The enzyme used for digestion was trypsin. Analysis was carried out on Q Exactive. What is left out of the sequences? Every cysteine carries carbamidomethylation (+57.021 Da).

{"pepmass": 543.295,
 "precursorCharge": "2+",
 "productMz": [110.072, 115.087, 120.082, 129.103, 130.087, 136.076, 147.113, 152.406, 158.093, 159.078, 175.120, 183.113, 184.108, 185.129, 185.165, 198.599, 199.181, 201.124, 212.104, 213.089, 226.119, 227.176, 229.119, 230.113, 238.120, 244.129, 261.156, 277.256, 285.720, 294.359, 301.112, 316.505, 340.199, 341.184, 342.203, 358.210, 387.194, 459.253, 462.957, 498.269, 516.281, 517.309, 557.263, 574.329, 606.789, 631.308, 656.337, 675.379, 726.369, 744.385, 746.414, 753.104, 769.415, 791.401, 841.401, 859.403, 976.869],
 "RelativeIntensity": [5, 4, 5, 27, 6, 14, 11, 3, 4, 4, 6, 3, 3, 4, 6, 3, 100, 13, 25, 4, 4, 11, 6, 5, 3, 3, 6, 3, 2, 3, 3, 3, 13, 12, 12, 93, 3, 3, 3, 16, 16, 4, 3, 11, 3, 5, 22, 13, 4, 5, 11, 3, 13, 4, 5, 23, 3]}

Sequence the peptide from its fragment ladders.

A precursor at m/z 543.295 with charge 2+ means a neutral mass of 1084.575 Da.

y ions in order from the C-terminus, measured from water plus a proton (19.018):
y1 147.113: +128.095 = K
y2 261.156: +114.043 = N
y3 358.210: +97.054 = P
y4 459.253: +101.043 = T
y5 516.281: +57.028 = G
y6 631.308: +115.027 = D
y7 744.385: +113.077 = L/I
y8 859.403: +115.018 = D
Delta mass, final y ion to intact peptide (MH+): 226.18 = possibly L/I + L/I

From a start of one proton (1.007), the b ions read from the N-terminal end:
b2 227.176: +226.169 = possibly L/I + L/I
b3 342.203: +115.027 = D

Combined: (226.169 Da)DLDGTPNK. These steps give only the mass of each gap. Read L as L or I.

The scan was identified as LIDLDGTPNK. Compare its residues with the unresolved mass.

226.169: LI, 226.168 by calculation
Calculated mass 1084.576 Da; observed 1084.575 Da.

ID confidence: 0.99
Marked peaks: 147.113 y1+; 261.156 y2+; 358.210 y3+; 459.253 y4+; 516.281 y5+; 631.308 y6+; 744.385 y7+; 859.403 y8+; 227.176 b2+; 342.203 b3+; 129.103 y1-H2O+; 130.087 y1-NH3+; 244.129 y2-NH3+; 340.199 y3-H2O+; 341.184 y3-NH3+; 498.269 y5-H2O+; 726.369 y7-H2O+; 841.401 y8-H2O+; 199.181 a2+; 159.078 GT internal; 184.108 PN-CO internal; 201.124 ID-CO internal; 212.104 PN internal; 229.119 ID internal